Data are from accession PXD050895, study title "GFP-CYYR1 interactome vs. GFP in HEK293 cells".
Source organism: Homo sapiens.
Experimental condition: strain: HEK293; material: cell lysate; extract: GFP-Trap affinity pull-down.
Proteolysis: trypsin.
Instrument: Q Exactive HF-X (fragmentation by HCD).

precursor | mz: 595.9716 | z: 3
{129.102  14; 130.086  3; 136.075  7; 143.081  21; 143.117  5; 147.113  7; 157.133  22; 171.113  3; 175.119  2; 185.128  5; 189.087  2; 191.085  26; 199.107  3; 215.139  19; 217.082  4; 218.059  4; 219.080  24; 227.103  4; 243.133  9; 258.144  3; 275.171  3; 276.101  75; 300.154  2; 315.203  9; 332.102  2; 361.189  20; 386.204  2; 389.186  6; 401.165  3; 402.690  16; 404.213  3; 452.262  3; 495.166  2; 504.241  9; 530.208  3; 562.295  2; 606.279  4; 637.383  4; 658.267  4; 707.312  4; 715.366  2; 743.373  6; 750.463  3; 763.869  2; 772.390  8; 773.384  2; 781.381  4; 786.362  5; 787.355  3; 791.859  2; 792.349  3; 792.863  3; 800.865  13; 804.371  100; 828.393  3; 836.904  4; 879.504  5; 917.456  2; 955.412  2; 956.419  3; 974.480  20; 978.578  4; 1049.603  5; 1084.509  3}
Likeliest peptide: LENCNYAVELGKHPAK 99%
Mods: none
Molecular formula: C78H124N22O24S
Mass error: +2.8 ppm
Share of listed intensity explained: 19%
Cleavages seen: 11 of 15
From protein: Plastin-3 (PLS3, P13797)
Position in protein: 460-475
Taxon: Homo sapiens
Neutral mass: 1784.893 Da
Ion assignments: 129.102 -> y1-H2O, 130.086 -> y1-NH3, 136.075 -> imm. Y, 147.113 -> y1, 215.139 -> a2, 243.133 -> b2, 315.203 -> y3, 452.262 -> y4, 637.383 -> y6, 715.366 -> y13^2, 750.463 -> y7, 763.869 -> y14-NH3^2, 772.390 -> y14^2, 828.393 -> y15-NH3^2, 836.904 -> y15^2, 879.504 -> y8, 978.578 -> y9, 1049.603 -> y10